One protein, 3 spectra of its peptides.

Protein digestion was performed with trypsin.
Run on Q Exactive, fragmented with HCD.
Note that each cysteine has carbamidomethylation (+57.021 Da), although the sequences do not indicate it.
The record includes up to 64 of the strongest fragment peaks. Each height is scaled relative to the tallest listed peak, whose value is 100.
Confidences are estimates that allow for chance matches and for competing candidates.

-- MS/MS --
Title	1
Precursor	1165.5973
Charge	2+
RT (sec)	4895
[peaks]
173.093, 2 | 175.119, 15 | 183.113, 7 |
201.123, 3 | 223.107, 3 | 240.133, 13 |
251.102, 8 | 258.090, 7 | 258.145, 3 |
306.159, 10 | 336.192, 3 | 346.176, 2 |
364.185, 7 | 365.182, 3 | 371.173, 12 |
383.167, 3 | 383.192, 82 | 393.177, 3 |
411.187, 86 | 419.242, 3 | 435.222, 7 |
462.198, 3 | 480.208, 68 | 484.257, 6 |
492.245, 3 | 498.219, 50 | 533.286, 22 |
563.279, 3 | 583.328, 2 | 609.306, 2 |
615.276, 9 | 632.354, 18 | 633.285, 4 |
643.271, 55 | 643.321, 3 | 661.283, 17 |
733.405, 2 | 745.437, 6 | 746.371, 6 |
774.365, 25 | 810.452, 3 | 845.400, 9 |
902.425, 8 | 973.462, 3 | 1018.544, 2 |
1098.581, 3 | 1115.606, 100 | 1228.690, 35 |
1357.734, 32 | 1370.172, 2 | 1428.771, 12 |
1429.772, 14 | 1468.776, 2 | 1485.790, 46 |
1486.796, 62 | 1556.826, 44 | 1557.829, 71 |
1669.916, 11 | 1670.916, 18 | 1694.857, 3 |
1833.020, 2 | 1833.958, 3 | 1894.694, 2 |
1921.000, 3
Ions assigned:
| m/z | ion |
|---|---|
| 175.119 | y1 +R |
| 306.159 | y2 +M |
| 419.242 | y3 +I |
| 533.286 | y4 +N |
| 632.354 | y5 +V |
| 745.437 | y6 +I |
| 1018.544 | y8 +CL |
| 1115.606 | y9 +P |
| 1228.690 | y10 +L |
| 1357.734 | y11 +E |
| 1428.771 | y12 +A |
| 1485.790 | y13 +G |
| 1556.826 | y14 +A |
| 1669.916 | y15 +I |
| 411.187 | b4 |
| 498.219 | b5 +S |
| 661.283 | b6 +Y |
| 774.365 | b7 +I |
| 845.400 | b8 +A |
| 902.425 | b9 +G |
| 973.462 | b10 +A |
| 1098.581 | y9-NH3 |
| 1468.776 | y13-NH3 |
| 393.177 | b4-H2O |
| 480.208 | b5-H2O |
| 643.271 | b6-H2O |
| 383.192 | a4 |
| 633.285 | a6 |
| 746.371 | a7 |
| 183.113 | IS-H2O internal |
| 201.123 | IS internal |
| 223.107 | SY-CO internal |
| 240.133 | GIS-H2O internal |
| 251.102 | SY internal |
| 258.090 | PC internal |
| 258.145 | GIS internal |
| 346.176 | ISY-H2O internal |
| 364.185 | ISY internal |
| 371.173 | LPC internal |
| 435.222 | SYIA internal |
| 484.257 | LPCL internal |
| 583.328 | PCLIV internal |
| 1429.772 | y12+i |
| 1486.796 | y13+i |
| 1557.829 | y14+i |
| 1670.916 | y15+i |
Possible peptides:
1) (-17.03)-QEGISYIAGAELPCLIVNIMR, 99%

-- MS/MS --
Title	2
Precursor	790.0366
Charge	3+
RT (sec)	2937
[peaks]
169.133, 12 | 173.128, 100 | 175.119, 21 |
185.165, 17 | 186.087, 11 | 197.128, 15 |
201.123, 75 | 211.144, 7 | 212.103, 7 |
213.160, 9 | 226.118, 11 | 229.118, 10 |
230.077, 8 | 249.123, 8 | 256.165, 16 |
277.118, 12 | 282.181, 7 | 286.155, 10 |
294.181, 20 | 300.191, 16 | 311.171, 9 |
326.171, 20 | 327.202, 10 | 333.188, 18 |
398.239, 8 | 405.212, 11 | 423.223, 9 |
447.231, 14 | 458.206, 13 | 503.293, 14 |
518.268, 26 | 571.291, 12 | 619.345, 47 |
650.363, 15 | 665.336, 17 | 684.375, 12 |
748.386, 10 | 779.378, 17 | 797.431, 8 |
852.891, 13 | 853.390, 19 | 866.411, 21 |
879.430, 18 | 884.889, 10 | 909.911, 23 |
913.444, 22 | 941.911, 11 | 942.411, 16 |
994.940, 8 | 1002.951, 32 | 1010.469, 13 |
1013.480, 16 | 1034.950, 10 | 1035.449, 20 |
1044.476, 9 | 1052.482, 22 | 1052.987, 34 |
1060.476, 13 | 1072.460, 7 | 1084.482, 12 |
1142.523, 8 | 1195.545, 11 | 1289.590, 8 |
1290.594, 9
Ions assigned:
| m/z | ion |
|---|---|
| 294.181 | y2 +FK |
| 423.223 | y3 +E |
| 619.345 | y5 +PV |
| 748.386 | y6 +E |
| 879.430 | y7 +M |
| 1010.469 | y8 +M |
| 1195.545 | y10 +GQ |
| 212.103 | b2 +NP |
| 311.171 | b3 +V |
| 458.206 | b4 +M(+15.99) |
| 571.291 | b5 +I |
| 684.375 | b6 +L |
| 913.444 | b9 +GDG |
| 1060.476 | b10 +M(+15.99) |
| 405.212 | y3-H2O |
| 230.077 | GDG internal |
| 326.171 | EPV internal |
Possible peptides:
1) NPVM(+15.99)ILGDGM(+15.99)IGQMMEPVEFK, 90%

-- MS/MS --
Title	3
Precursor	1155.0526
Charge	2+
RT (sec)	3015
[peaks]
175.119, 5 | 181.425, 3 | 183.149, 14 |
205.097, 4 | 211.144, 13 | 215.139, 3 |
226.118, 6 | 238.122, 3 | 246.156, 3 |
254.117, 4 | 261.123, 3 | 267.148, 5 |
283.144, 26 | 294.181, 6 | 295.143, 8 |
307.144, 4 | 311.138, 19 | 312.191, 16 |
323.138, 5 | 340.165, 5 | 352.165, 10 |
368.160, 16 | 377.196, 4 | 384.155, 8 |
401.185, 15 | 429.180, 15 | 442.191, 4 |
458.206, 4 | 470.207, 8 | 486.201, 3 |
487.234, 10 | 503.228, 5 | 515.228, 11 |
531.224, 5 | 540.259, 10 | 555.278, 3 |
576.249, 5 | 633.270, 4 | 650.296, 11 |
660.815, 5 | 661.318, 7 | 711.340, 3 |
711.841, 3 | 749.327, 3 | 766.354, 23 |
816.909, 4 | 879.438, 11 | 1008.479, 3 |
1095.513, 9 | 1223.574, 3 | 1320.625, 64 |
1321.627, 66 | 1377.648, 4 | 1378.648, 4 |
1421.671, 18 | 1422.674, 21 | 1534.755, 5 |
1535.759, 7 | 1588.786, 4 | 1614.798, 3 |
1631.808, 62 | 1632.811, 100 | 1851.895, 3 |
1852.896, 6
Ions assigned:
| m/z | ion |
|---|---|
| 175.119 | y1 +R |
| 246.156 | y2 +A |
| 377.196 | y3 +M |
| 540.259 | y4 +Y |
| 766.354 | y6 +PE |
| 879.438 | y7 +L |
| 1008.479 | y8 +E |
| 1095.513 | y9 +S |
| 1223.574 | y10 +Q |
| 1320.625 | y11 +P |
| 660.815 | y11^2 |
| 1421.671 | y12 +T |
| 711.340 | y12^2 |
| 1534.755 | y13 +I |
| 1631.808 | y14 +P |
| 1851.895 | y16 +GY |
| 311.138 | b2 +YF |
| 458.206 | b3 +F |
| 515.228 | b4 +G |
| 749.327 | y6-NH3 |
| 283.144 | a2 |
| 487.234 | a4 |
| 294.181 | PIT-H2O internal |
| 312.191 | PIT internal |
| 352.165 | FFG internal |
| 368.160 | FGY internal |
| 442.191 | PQSE internal |
| 555.278 | PQSEL internal |
| 661.318 | y11^2+i |
| 711.841 | y12^2+i |
| 1321.627 | y11+i |
| 1422.674 | y12+i |
| 1535.759 | y13+i |
| 1632.811 | y14+i |
| 1852.896 | y16+i |
Possible peptides:
1) YFFGYPITPQSELPEYMAR, 99%

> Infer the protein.
2-oxoglutarate ferredoxin oxidoreductase subunit alpha (SAMN05660923_01080, A0A1H2VD18, Tepidimicrobium xylanilyticum).

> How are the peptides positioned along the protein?
YFFGYPITPQSELPEYMAR (23-41), QEGISYIAGAELPCLIVNIMR (86-106), NPVMILGDGMIGQMMEPVEFK (162-182).

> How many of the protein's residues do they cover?
The covered part amounts to 61 of 353 residues (17%).